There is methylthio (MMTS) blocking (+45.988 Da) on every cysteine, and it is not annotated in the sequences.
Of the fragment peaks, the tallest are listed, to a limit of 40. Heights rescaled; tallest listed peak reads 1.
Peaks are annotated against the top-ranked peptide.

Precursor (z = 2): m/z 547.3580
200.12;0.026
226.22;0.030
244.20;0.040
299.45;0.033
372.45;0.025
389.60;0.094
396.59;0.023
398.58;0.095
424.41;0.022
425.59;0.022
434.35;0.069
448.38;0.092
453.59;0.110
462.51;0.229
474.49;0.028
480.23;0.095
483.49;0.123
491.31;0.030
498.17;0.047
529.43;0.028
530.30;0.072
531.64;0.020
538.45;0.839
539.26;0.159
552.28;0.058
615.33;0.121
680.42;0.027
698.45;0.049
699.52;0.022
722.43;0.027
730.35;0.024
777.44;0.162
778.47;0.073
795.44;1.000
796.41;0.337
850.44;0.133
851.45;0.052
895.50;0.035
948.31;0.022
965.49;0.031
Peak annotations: [(244.20, "y2 +PK"), (372.45, "y3 +K"), (698.45, "y6 +PTK"), (795.44, "y7 +P"), (398.58, "y7++"), (462.51, "y8++ +K"), (722.43, "b7"), (850.44, "b8 +K"), (226.22, "y2-H2O"), (483.49, "y4-NH3"), (680.42, "y6-H2O"), (777.44, "y7-H2O"), (453.59, "y8-H2O++"), (538.45, "parent-H2O++"), (699.52, "y6 M+1"), (796.41, "y7 M+1"), (851.45, "b8 M+1")]
Matches: {"VAKPPTKKPK": "very high"}
Theoretical neutral mass: 1092.7019 Da; Mass error: -0.4 ppm; Bonds covered: 5 of 9; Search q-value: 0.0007; Order not shown by the fragments: V1-A2, P5-K7, P9-K10

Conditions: Source species: Bemisia tabaci. Sample details: material: whole adult insects; medium: cotton seedlings. Protein digestion was performed with trypsin. Recorded on LTQ Orbitrap Velos. Fragment masses are of low resolution, good to about 0.5 m/z.